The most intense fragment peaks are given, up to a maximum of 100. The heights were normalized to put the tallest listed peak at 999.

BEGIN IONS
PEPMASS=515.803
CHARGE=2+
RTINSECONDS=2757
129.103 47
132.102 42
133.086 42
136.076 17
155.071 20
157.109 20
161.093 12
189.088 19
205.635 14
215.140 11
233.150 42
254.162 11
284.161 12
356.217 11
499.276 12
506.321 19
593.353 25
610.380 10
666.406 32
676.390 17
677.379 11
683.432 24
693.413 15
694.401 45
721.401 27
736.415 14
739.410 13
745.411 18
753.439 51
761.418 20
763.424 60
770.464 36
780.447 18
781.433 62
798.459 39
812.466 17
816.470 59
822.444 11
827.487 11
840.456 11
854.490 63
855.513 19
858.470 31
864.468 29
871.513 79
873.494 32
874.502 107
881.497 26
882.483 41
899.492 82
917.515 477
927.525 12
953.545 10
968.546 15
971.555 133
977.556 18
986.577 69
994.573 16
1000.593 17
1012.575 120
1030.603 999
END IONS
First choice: RPRISTSTL
Match probability: 99%
Elemental formula: C43H79N15O14; Explained intensity: 46%; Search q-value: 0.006; Protein match: Ubiquinone biosynthesis protein COQ4 homolog, mitochondrial (COQ4, Q9Y3A0); Residues: 102-110; Taxon: Homo sapiens; Measured neutral mass: 1029.591 Da
Fragment assignments: 132.10 (y1), 215.14 (y2-H2O), 233.15 (y2), 254.16 (b2), 356.22 (b6^2), 506.32 (b4-NH3), 593.35 (b5-NH3), 610.38 (b5), 693.41 (b6-H2O), 694.40 (b6-NH3), 770.46 (a7), 780.45 (b7-H2O), 781.43 (b7-NH3), 798.46 (b7), 874.50 (y8), 881.50 (b8-H2O), 882.48 (b8-NH3), 1030.60 (parent)

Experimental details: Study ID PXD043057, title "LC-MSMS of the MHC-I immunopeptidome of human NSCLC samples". Biological source: Homo sapiens. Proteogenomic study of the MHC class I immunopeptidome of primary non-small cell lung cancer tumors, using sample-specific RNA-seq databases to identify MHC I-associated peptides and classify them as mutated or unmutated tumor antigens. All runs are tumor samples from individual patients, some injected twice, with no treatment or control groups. Sample conditions: material: lung tumor tissue; clinical group: non-small cell lung carcinoma; extract: MHC class I immunoprecipitation (W6/32), eluted peptides. Protease treatment was omitted before the peptides were measured. Source instrument: orbitrap.